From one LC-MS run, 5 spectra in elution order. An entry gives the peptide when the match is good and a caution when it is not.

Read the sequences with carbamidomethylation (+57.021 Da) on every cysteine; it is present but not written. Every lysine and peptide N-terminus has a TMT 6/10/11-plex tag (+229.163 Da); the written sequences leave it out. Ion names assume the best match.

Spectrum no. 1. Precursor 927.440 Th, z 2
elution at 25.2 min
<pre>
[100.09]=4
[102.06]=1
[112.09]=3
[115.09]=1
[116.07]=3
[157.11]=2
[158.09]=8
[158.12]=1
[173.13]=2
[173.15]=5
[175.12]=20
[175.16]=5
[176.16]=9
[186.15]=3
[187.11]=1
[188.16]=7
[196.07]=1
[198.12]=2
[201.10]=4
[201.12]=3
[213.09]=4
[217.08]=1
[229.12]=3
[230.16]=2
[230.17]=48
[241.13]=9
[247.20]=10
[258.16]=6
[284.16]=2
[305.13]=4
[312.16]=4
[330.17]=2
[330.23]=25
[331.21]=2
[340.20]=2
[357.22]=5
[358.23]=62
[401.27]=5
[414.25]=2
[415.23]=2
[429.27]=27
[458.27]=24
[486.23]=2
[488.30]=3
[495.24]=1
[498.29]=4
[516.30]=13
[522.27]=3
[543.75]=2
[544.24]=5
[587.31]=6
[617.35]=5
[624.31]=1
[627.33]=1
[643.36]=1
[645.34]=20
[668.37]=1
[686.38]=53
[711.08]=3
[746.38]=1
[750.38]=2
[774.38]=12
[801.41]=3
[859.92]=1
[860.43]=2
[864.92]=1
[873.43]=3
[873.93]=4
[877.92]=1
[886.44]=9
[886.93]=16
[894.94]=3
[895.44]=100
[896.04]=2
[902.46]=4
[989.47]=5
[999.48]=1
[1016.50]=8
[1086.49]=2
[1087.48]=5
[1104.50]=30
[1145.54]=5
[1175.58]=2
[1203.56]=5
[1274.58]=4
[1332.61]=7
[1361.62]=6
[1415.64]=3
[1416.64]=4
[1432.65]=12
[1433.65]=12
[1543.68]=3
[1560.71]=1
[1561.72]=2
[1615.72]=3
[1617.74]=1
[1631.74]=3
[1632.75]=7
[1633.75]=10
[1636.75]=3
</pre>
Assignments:
| m/z | ion |
|---|---|
| 175.12 | y1 |
| 522.27 | y4 |
| 750.38 | y6 |
| 358.23 | b1 |
| 429.27 | b2 |
| 516.30 | b3 |
| 645.34 | b4 |
| 774.38 | b5 |
| 989.47 | b7 |
| 1104.50 | b8 |
| 1203.56 | b9 |
| 1332.61 | b10 |
| 1433.65 | b11 |
| 157.11 | y1-H2O |
| 158.09 | y1-NH3 |
| 258.16 | y2-CH4SO |
| 305.13 | y2-NH3 |
| 357.22 | y3-CH4SO |
| 458.27 | y4-CH4SO |
| 587.31 | y5-CH4SO |
| 686.38 | y6-CH4SO |
| 801.41 | y7-CH4SO |
| 902.46 | y8-CH4SO |
| 1016.50 | y9-CH4SO |
| 1145.54 | y10-CH4SO |
| 1274.58 | y11-CH4SO |
| 1361.62 | y12-CH4SO |
| 1432.65 | y13-CH4SO |
| 498.29 | b3-H2O |
| 627.33 | b4-H2O |
| 1086.49 | b8-H2O |
| 1087.48 | b8-NH3 |
| 1415.64 | b11-H2O |
| 1416.64 | b11-NH3 |
| 330.23 | a1 |
| 401.27 | a2 |
| 488.30 | a3 |
| 617.35 | a4 |
| 746.38 | a5 |
| 895.44 | parent-CH4SO++ |
| 312.16 | VET-H2O internal |
| 330.17 | VET internal |
| 102.06 | Imm-E |
| 112.09 | Imm-R-NH3 |
| 230.17 | tag ion |
Match: QASEENTDVETVM(ox)R (confidence 99%)
Molecular formula: C71[13C]4H125N20[15N]O31S | Explained intensity: 76% | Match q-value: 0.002 | Taxon: Mus musculus | Neutral mass: 1852.865 Da

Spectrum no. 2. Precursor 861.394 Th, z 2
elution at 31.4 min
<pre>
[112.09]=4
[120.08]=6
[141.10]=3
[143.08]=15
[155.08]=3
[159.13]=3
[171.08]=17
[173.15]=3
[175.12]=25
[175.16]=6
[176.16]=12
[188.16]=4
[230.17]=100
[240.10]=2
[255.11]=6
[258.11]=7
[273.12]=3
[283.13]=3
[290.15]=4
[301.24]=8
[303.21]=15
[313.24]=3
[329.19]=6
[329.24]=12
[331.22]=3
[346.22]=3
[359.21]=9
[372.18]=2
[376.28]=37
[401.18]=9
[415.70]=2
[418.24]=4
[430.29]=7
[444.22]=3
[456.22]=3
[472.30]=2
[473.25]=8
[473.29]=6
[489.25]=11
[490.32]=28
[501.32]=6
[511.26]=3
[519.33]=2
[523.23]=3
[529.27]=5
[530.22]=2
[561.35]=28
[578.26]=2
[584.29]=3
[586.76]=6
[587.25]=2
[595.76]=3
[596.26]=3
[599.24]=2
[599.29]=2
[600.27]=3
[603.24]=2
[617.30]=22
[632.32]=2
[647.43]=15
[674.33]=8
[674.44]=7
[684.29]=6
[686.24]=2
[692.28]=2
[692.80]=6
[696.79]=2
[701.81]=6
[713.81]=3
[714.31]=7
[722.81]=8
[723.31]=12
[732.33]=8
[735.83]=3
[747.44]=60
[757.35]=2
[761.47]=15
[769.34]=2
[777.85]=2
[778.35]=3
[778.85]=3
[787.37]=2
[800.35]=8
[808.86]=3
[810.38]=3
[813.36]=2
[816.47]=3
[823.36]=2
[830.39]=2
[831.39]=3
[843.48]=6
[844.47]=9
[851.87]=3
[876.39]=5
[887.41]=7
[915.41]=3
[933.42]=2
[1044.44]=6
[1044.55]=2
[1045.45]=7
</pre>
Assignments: none
Match: none found
Neutral mass: 1720.773 Da

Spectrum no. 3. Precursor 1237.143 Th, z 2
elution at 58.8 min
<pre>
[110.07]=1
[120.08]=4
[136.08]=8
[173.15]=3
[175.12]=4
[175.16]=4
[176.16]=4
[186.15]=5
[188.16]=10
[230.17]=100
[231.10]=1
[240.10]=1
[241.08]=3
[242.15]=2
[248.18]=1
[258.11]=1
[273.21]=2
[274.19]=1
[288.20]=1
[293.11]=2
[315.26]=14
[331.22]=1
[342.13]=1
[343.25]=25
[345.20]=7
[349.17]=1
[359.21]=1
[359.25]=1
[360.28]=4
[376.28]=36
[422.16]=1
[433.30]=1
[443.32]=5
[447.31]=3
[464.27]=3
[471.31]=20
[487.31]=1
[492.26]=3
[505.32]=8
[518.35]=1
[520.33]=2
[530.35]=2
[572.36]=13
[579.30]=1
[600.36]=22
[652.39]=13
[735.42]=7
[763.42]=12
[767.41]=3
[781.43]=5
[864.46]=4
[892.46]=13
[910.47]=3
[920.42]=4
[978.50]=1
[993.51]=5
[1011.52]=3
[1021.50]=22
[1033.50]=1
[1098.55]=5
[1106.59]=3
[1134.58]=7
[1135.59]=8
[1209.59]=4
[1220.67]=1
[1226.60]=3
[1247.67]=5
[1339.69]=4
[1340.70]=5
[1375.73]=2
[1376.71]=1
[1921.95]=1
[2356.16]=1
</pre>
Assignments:
| m/z | ion |
|---|---|
| 376.28 | y1 |
| 505.32 | y2 |
| 652.39 | y3 |
| 781.43 | y4 |
| 910.47 | y5 |
| 1011.52 | y6 |
| 1098.55 | y7 |
| 1226.60 | y8 |
| 1339.69 | y9 |
| 343.25 | b1 |
| 471.31 | b2 |
| 600.36 | b3 |
| 763.42 | b4 |
| 892.46 | b5 |
| 1021.50 | b6 |
| 1134.58 | b7 |
| 1247.67 | b8 |
| 1375.73 | b9 |
| 359.25 | y1-NH3 |
| 487.31 | y2-H2O |
| 993.51 | y6-H2O |
| 1209.59 | y8-NH3 |
| 315.26 | a1 |
| 443.32 | a2 |
| 572.36 | a3 |
| 735.42 | a4 |
| 864.46 | a5 |
| 1106.59 | a7 |
| 231.10 | TE internal |
| 240.10 | QE-H2O internal |
| 242.15 | IQ internal |
| 258.11 | QE internal |
| 293.11 | EY internal |
| 422.16 | EYE internal |
| 120.08 | Imm-F |
| 136.08 | Imm-Y |
| 230.17 | tag ion |
| 1135.59 | b7 13C |
| 1340.70 | y9 13C |
Match: LQEYEEIIQSTEEFEK (confidence 99%)
Molecular formula: C105[13C]8H175N21[15N]2O38 | Explained intensity: 82% | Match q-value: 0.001 | Taxon: Mus musculus | Neutral mass: 2472.271 Da

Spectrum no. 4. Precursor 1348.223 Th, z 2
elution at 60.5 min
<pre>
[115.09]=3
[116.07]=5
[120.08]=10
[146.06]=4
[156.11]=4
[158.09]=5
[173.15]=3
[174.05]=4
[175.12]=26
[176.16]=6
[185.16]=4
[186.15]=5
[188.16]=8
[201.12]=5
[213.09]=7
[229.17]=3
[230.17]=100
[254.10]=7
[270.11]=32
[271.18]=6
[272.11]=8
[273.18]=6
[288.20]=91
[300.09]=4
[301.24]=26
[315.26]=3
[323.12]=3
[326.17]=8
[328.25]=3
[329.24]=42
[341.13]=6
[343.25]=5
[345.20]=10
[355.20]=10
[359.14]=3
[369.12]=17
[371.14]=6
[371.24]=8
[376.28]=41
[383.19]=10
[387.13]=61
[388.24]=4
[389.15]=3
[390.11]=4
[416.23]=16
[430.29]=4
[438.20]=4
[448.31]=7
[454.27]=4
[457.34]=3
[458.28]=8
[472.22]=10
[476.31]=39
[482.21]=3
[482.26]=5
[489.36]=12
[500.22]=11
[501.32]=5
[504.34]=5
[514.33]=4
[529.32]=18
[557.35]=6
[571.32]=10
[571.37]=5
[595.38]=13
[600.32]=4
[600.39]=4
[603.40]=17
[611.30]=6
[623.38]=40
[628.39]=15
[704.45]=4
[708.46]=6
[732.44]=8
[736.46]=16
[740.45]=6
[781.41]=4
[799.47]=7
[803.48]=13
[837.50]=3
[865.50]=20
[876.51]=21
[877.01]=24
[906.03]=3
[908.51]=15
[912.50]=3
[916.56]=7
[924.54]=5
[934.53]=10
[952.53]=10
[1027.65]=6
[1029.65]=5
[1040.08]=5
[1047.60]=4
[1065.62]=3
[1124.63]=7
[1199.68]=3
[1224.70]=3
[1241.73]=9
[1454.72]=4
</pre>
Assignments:
| m/z | ion |
|---|---|
| 376.28 | y1 |
| 489.36 | y2 |
| 603.40 | y3 |
| 732.44 | y4 |
| 803.48 | y5 |
| 916.56 | y6 |
| 1029.65 | y7 |
| 1241.73 | y9 |
| 329.24 | b1 |
| 476.31 | b2 |
| 623.38 | b3 |
| 736.46 | b4 |
| 865.50 | b5 |
| 952.53 | b6 |
| 1065.62 | b7 |
| 1454.72 | b10 |
| 1224.70 | y9-NH3 |
| 934.53 | b6-H2O |
| 1047.60 | b7-H2O |
| 301.24 | a1 |
| 448.31 | a2 |
| 595.38 | a3 |
| 708.46 | a4 |
| 837.50 | a5 |
| 924.54 | a6 |
| 326.17 | PDI internal |
| 390.11 | CND internal |
| 120.08 | Imm-F |
| 230.17 | tag ion |
Match: VFFIESICNDPDIIAENIK (confidence 99%)
Molecular formula: C117[13C]8H197N25[15N]2O36S | Explained intensity: 42% | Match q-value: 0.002 | Taxon: Mus musculus | Neutral mass: 2694.431 Da

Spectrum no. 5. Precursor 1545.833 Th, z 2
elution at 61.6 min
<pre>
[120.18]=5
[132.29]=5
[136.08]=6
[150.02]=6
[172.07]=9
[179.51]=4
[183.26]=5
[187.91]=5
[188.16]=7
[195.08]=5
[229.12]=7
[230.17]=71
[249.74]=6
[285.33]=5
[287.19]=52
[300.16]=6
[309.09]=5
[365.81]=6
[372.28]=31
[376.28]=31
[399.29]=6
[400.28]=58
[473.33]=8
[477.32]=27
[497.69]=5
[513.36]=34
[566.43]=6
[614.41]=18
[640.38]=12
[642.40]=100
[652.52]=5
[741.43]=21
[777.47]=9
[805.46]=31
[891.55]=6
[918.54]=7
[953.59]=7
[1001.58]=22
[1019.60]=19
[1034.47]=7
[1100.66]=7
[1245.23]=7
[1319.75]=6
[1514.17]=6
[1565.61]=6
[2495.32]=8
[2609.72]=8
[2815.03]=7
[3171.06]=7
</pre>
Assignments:
| m/z | ion |
|---|---|
| 376.28 | y1 |
| 477.32 | y2 |
| 640.38 | y3 |
| 741.43 | y4 |
| 953.59 | y6 |
| 287.19 | b1 |
| 400.28 | b2 |
| 513.36 | b3 |
| 642.40 | b4 |
| 805.46 | b5 |
| 918.54 | b6 |
| 1019.60 | b7 |
| 1001.58 | b7-H2O |
| 1100.66 | b8-H2O |
| 372.28 | a2 |
| 614.41 | a4 |
| 777.47 | a5 |
| 229.12 | EV internal |
| 300.16 | VAE internal |
| 136.08 | Imm-Y |
| 230.17 | tag ion |
Match: GILEYLTVAEVVETM(ox)EDLVTYTK (confidence 99%)
Molecular formula: C134[13C]8H230N26[15N]2O45S | Explained intensity: 77% | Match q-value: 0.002 | Taxon: Mus musculus | Neutral mass: 3089.651 Da

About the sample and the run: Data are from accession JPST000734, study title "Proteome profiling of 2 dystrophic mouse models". Sampled organism(s): Mus musculus. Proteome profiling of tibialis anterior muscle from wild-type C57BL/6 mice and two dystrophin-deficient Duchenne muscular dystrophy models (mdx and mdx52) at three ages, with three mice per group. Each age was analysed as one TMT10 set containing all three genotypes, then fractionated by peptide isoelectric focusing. Experimental condition: strain: C57BL/6 background; material: tibialis anterior muscle; health: mixed: healthy and Duchenne muscular dystrophy models; time: 16 weeks of age; multiplexed genotypes: wild type, mdx, mdx52 (3 mice each); fraction: IEF fraction 15. Digestion of the proteins employed trypsin. Instrument: Q Exactive; fragmentation: HCD.